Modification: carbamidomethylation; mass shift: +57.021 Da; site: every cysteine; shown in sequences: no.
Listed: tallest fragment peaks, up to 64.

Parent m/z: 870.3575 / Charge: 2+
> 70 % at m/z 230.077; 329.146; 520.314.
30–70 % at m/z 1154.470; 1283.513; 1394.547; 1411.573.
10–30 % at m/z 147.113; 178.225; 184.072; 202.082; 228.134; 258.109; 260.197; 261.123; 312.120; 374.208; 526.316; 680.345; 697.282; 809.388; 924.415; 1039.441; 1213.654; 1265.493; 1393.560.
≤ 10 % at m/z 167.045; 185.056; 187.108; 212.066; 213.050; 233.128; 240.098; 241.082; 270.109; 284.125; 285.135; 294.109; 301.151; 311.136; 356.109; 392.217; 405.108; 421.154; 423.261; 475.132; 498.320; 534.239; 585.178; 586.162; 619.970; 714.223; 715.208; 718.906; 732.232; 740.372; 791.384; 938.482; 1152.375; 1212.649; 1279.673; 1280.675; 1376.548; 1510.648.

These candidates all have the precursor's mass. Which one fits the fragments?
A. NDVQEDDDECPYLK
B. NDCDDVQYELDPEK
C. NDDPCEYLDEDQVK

A, sequence NDVQEDDDECPYLK. b and y ion matches: 14 for A, 3 for B and 3 for C.

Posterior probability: 99%
Peak assignments: y1 = 147.113, y2 = 260.197, y3 = 423.261, y4 = 520.314, y5 = 680.345, y6 = 809.388, y7 = 924.415, y8 = 1039.441, y9 = 1154.470, y10 = 1283.513, y11 = 1411.573, y12 = 1510.648, b2 = 230.077, b3 = 329.146, y6-H2O = 791.384, y10-H2O = 1265.493, y11-H2O = 1393.560, y11-NH3 = 1394.547, y11-H2O(2+) = 697.282, b2-H2O = 212.066, b2-NH3 = 213.050, b3-H2O = 311.136, b3-NH3 = 312.120, a2 = 202.082, a3 = 301.151, int(VQ) = 228.134, int(PY-CO) = 233.128, int(QE-H2O) = 240.098, int(QE) = 258.109, int(PY) = 261.123, int(PYL) = 374.208, int(DEC) = 405.108, int(CPY) = 421.154, int(EDDD) = 475.132, int(CPYL) = 534.239